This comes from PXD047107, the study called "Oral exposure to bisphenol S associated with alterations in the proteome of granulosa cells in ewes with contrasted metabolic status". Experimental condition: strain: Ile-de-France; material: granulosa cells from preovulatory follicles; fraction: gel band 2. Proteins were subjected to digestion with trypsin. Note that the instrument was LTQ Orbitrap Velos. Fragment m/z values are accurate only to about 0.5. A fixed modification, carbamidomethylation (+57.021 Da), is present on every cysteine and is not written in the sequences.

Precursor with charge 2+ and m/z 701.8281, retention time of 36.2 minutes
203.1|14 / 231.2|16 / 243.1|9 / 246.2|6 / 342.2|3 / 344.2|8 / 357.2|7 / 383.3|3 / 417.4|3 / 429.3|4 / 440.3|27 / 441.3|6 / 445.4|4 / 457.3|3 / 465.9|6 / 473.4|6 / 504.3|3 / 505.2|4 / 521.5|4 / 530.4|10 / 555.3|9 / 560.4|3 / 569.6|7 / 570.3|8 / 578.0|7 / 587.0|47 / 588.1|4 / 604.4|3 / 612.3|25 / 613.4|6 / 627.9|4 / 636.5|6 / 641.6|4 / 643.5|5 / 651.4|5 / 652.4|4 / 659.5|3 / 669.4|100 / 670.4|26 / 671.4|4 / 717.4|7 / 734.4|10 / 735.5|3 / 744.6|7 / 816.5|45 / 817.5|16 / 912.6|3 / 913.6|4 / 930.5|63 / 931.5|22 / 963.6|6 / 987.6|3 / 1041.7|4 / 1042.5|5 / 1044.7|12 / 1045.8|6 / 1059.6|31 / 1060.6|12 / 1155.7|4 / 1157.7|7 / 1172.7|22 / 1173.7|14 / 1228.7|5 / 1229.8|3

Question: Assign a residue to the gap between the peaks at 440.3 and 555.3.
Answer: The spacing of 115.0 matches aspartate (D), whose residue mass is 115.0.

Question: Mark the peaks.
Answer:
203.1 → a2
231.2 → b2
246.2 → y2
344.2 → b3
383.3 → y3
440.3 → y4
441.3 → y4 M+1
445.4 → a4
465.9 → y9++
473.4 → b4
530.4 → y10++
555.3 → y5
570.3 → b5-NH3
587.0 → y11++
612.3 → y6
613.4 → y6 M+1
636.5 → y12++
651.4 → y7-H2O
669.4 → y7
670.4 → y7 M+1
717.4 → b6-NH3
734.4 → b6
735.5 → b6 M+1
816.5 → y8
817.5 → y8 M+1
930.5 → y9
931.5 → y9 M+1
963.6 → b9
1042.5 → y10-NH3
1059.6 → y10
1060.6 → y10 M+1
1157.7 → b11
1172.7 → y11
1173.7 → y11 M+1
1228.7 → b12
1229.8 → b12 M+1

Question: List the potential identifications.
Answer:
1) MVLENFGGDGHAR - secure

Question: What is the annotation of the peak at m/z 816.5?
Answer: m/z 816.5 is assigned as y8, that is, the last 8 residues (FGGDGHAR), charge 1+.

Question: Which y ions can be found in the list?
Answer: y2, y3, y4, y5, y6, y7, y8, y9, y10, y11 and y12.

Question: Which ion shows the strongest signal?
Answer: That peak, m/z 669.4, is y7: the last 7 residues (GGDGHAR), charge 1+.